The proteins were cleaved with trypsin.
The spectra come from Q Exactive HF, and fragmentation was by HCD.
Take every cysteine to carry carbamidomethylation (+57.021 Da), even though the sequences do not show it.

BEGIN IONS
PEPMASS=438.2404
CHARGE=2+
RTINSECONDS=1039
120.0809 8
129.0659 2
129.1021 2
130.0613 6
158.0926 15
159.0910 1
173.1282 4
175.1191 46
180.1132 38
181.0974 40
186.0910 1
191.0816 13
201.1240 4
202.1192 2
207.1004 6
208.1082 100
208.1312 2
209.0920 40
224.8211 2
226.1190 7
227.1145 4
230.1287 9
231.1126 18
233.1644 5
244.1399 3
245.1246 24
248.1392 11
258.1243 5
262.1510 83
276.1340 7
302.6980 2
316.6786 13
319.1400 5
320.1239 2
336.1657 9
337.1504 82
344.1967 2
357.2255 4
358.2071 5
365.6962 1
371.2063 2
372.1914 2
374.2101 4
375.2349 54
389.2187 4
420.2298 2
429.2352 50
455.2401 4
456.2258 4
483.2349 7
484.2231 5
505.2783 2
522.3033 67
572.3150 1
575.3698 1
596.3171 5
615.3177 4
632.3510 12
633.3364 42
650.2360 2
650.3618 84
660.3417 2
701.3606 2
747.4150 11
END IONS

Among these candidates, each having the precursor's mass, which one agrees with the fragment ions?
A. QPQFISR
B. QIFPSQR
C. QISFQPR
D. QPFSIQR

The peptide is QPQFISR (A).

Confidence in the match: 99%
Fragment assignments: 175.1191 is y1; 262.1510 is y2; 375.2349 is y3; 522.3033 is y4; 650.3618 is y5; 747.4150 is y6; 374.2101 is y6++; 226.1190 is b2; 701.3606 is b6; 158.0926 is y1-NH3; 244.1399 is y2-H2O; 245.1246 is y2-NH3; 357.2255 is y3-H2O; 358.2071 is y3-NH3; 505.2783 is y4-NH3; 632.3510 is y5-H2O; 633.3364 is y5-NH3; 316.6786 is y5-H2O++; 365.6962 is y6-NH3++; 208.1082 is b2-H2O; 209.0920 is b2-NH3; 336.1657 is b3-H2O; 337.1504 is b3-NH3; 483.2349 is b4-H2O; 484.2231 is b4-NH3; 596.3171 is b5-H2O; 429.2352 is parent-H2O++; 173.1282 is internal IS-CO; 201.1240 is internal IS; 248.1392 is internal QF-CO; 276.1340 is internal QF; 389.2187 is internal QFI; 120.0809 is Imm-F